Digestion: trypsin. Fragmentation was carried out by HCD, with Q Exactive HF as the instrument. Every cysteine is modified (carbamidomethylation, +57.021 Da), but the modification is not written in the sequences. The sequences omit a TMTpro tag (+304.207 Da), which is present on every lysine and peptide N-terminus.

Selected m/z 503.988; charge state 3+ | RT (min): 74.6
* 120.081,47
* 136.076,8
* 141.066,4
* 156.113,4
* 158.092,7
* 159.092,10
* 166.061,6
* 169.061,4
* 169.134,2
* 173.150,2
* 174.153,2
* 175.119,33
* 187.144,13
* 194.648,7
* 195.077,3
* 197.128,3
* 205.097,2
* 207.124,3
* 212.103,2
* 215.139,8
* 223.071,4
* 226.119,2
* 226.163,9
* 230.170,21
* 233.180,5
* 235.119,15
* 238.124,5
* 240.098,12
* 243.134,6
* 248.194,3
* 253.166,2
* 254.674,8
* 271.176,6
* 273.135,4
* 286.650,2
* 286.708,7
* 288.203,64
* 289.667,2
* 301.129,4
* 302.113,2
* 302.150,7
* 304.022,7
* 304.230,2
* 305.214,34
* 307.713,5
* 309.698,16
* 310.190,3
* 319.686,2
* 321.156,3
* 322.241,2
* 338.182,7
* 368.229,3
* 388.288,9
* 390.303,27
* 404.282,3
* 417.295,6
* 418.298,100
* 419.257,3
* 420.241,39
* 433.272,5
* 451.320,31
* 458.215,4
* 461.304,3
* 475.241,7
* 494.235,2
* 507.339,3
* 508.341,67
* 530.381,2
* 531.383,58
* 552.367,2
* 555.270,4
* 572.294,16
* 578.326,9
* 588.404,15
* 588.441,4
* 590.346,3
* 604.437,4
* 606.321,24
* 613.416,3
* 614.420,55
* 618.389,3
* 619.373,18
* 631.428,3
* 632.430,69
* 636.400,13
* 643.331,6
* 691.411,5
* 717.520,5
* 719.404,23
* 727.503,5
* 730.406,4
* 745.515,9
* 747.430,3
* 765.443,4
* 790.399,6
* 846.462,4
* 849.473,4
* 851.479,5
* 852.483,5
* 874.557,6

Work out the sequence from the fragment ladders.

The 3+ precursor ion, m/z 503.988, has neutral mass 1508.942 Da.

y ladder from the C-terminus, baseline water + proton = 19.018:
y1 451.320: +432.302 = K(+304.21)
y2 508.341: +57.021 = G
y3 636.400: +128.059 = Q
y4 765.443: +129.043 = E
Taking the last y ion from MH+ leaves 744.51 = an unresolved gap

The b ladder begins at 1.007 (a proton) and is read from the N-terminus:
b1 418.298: +417.291 = L/I with the terminal +304.21
b2 531.383: +113.085 = L/I
b3 632.430: +101.047 = T
b4 745.515: +113.085 = L/I
b5 874.557: +129.042 = E
From the last b ion up to MH+ less water: 617.38 = an unresolved gap

So the match is LITLEQGK, and its mass works out to 1508.942 Da. The steps do not tell L from I, so the letters chosen there are not shown by the ladders.

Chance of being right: 0.99
Fragment matches: 451.32 y1; 226.16 y1^2; 508.34 y2; 254.67 y2^2; 636.40 y3; 765.44 y4; 418.30 b1; 531.38 b2; 632.43 b3; 745.52 b4; 874.56 b5; 618.39 y3-18; 619.37 y3-17; 310.19 y3-17^2; 747.43 y4-18; 614.42 b3-18; 727.50 b4-18; 390.30 a1; 604.44 a3; 717.52 a4; 187.14 IT-28 internal; 197.13 IT-18 internal; 215.14 IT internal; 243.13 LE internal; 305.21 intact tag